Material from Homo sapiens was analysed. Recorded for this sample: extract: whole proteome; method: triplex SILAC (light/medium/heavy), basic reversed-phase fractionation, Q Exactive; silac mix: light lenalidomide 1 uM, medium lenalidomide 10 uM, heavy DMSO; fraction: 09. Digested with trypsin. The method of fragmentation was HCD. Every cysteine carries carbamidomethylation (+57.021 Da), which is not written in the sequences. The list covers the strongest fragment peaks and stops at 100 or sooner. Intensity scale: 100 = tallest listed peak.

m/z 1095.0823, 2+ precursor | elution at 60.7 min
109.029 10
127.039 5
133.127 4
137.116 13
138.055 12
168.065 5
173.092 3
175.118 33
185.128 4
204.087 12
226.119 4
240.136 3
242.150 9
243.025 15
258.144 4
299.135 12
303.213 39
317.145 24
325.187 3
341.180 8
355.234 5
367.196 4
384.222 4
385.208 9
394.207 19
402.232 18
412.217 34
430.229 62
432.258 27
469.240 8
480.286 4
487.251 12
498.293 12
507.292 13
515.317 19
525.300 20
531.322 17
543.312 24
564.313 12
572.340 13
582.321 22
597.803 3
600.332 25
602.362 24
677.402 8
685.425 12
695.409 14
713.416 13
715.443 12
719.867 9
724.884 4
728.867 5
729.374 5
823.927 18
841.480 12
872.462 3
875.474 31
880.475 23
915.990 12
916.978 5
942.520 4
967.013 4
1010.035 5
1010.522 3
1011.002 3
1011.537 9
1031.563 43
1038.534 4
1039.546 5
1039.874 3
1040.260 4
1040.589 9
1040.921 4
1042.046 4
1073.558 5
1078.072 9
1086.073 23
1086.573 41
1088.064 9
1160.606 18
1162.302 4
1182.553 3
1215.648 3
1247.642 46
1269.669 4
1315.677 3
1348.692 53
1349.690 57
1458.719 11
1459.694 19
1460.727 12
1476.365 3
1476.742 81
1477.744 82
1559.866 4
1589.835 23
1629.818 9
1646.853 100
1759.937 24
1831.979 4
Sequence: LGSTAIGIQTSEGVCLAVEKR, probability 99%
Chemical formula: C92H161N27O32S; Monoisotopic mass: 2188.1522 Da; Explained intensity: 78%; Species: Homo sapiens; Precursor neutral mass: 2188.150 Da
Peak assignments:
  173.092 internal TA
  175.118 y1
  185.128 internal AI
  240.136 b3-H2O
  242.150 internal IQ
  258.144 b3
  299.135 internal QTS-H2O
  303.213 y2
  317.145 internal QTS
  341.180 b4-H2O
  355.234 internal AIGI
  402.232 a5
  412.217 b5-H2O
  430.229 b5
  432.258 y3
  515.317 a6
  525.300 b6-H2O
  531.322 y4
  543.312 b6
  572.340 a7
  582.321 b7-H2O
  600.332 b7
  602.362 y5
  685.425 a8
  695.409 b8-H2O
  713.416 b8
  715.443 y6
  823.927 y15²⁺
  841.480 b9
  875.474 y7
  880.475 y16²⁺
  915.990 y17²⁺
  942.520 b10
  1010.035 y19²⁺
  1011.537 b11-H2O
  1031.563 y9
  1038.534 y20²⁺
  1086.073 precursor-H2O²⁺
  1086.573 precursor-NH3²⁺
  1160.606 y10
  1247.642 y11
  1348.692 y12
  1349.690 y12 M+1
  1458.719 y13-H2O
  1476.742 y13
  1477.744 y13 M+1
  1589.835 y14
  1629.818 y15-NH3
  1646.853 y15
  1759.937 y16